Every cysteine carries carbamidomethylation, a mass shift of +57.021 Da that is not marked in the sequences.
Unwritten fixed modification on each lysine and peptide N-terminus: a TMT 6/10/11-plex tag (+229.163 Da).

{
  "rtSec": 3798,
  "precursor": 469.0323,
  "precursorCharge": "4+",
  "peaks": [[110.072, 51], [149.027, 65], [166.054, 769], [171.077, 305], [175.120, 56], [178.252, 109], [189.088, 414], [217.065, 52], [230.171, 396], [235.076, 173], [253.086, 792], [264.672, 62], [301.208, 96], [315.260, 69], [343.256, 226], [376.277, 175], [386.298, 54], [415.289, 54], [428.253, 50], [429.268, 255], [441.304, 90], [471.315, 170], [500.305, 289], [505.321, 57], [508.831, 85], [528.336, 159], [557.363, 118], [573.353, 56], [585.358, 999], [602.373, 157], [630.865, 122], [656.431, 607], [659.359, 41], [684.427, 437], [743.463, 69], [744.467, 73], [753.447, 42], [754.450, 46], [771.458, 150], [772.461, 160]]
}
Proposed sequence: AQALN(+0.98)EGKPEK
Estimated probability: 99%
Elemental formula: C74[13C]12H144N17[15N]3O25; Theoretical neutral mass: 1872.0925 Da; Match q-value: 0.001; Order not fixed by the main ion series: G7-K8
Fragment annotation:
- 230.171: tag ion
- 301.208: b1
- 376.277: y1
- 429.268: b2
- 471.315: y4-H2O^2
- 500.305: b3
- 505.321: y2
- 508.831: y5^2
- 573.353: y6^2
- 602.373: y3
- 630.865: y7^2

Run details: The sample analysed here came from Desulfitobacterium hafniense DCB-2. Conditions of this sample: strain: DCB-2; material: cells; extract: OFF-Gel peptide fraction; fraction: 03. Protein cleavage by trypsin. For these measurements the instrument was Orbitrap Fusion Lumos and fragmentation was done by HCD.